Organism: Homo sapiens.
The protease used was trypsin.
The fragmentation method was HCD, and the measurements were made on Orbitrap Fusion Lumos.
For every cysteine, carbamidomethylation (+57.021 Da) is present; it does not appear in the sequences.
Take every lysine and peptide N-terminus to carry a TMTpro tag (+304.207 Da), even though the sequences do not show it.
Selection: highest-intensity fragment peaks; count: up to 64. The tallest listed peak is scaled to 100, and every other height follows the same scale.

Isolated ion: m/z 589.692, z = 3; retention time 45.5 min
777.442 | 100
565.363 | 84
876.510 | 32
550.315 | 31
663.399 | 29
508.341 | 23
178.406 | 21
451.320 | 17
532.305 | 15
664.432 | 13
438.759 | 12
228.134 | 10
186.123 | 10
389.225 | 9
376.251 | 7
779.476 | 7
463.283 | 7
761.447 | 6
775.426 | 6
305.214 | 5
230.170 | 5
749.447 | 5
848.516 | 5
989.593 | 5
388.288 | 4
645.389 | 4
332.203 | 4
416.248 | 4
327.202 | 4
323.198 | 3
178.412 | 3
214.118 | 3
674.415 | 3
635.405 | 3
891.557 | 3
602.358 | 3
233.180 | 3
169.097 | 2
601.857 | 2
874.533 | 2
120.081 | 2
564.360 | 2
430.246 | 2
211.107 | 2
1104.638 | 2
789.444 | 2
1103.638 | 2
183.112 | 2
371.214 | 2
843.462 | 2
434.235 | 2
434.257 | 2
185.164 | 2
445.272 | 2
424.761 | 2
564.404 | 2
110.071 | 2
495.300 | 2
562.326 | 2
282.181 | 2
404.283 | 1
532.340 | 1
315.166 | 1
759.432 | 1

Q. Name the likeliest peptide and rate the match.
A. ASSLNVLNVGGK
Reliability: secure, 99%

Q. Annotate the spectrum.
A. 186.123: internal NV-CO, 214.118: internal NV, 228.134: internal LN, 305.214: intact tag, 315.166: internal SLN, 327.202: internal LNV, 376.251: b1, 445.272: b2-H2O, 451.320: y1, 463.283: b2, 508.341: y2, 532.305: b3-H2O, 550.315: b3, 565.363: y3, 635.405: a4, 645.389: b4-H2O, 663.399: b4, 664.432: y4, 749.447: a5, 759.432: b5-H2O, 761.447: y5-NH3, 777.442: b5, 848.516: a6, 874.533: y6-NH3, 876.510: b6, 891.557: y6, 989.593: b7, 1103.638: b8, 1104.638: b8 iso1

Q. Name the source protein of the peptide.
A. Isoform J of Kinesin light chain 1 (KLC1, Q07866-4), residues 598 to 609; number of other genes with the same peptide: 3.

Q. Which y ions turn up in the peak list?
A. y1, y2, y3, y4 and y6.